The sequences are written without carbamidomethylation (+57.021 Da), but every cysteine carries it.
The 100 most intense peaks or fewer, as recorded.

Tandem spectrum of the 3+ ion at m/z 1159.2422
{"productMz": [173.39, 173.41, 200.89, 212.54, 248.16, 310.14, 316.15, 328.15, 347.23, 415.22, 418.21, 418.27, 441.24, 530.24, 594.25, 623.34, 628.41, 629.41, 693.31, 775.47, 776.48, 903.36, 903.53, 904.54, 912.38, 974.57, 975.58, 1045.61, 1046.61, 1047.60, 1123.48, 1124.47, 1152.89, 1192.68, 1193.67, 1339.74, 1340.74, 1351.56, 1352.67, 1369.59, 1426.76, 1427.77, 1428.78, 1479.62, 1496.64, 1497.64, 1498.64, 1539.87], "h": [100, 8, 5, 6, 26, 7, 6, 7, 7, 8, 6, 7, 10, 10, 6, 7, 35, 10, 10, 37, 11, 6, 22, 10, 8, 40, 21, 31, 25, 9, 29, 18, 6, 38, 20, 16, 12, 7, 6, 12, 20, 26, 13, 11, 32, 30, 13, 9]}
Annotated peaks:
- 248.16: y2 +TK
- 347.23: y3 +V
- 418.27: y4 +A
- 628.41: y6 +PI
- 775.47: y7 +F
- 903.53: y8 +Q
- 974.57: y9 +A
- 1045.61: y10 +A
- 1192.68: y11 +F
- 1339.74: y12 +F
- 1539.87: y14 +LS
- 316.15: b3 +SDL
- 415.22: b4 +V
- 530.24: b5 +D
- 693.31: b6 +Y
- 1123.48: b10
- 1496.64: b14
- 1351.56: b13-NH3
- 1479.62: b14-NH3
- 310.14: internal-PTE-H2O
- 328.15: internal-PTE
- 418.21: internal-FAAQ
- 441.24: internal-PTEL
- 629.41: y6 isotope
- 776.48: y7 isotope
- 904.54: y8 isotope
- 975.58: y9 isotope
- 1046.61: y10 isotope
- 1124.47: b10 isotope
- 1193.67: y11 isotope
- 1340.74: y12 isotope
- 1497.64: b14 isotope
- 1498.64: b14 2nd isotope
Proposed peptides: {"SDLVDYGCNVSSAQPTELLSFFAAQFPIAVTK": "99%"}
PTMs: only the fixed ones
Formula: C157H239N37O50S
Calculated mass: 3474.7017 Da
Mass error: +0.9 ppm
Explained intensity: 71%
Bond coverage: 17 of 31
Protein match: NAD-specific glutamate dehydrogenase (gdhB, A0A0D8FYP6)
Protein's organism: Ferrimicrobium acidiphilum
Measured neutral mass: 3474.705 Da
Residues whose order the peaks leave open: S1-L3, G7-V10, S11-Q14, P15-L18, L19-S20, P27-I28, T31-K32

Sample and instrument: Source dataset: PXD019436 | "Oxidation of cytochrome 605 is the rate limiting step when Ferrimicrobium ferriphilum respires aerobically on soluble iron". In terms of species, the sample is from Ferrimicrobium acidiphilum DSM 19497. Protease: trypsin. Mass spectrometer: Orbitrap Fusion. Fragmentation method: HCD.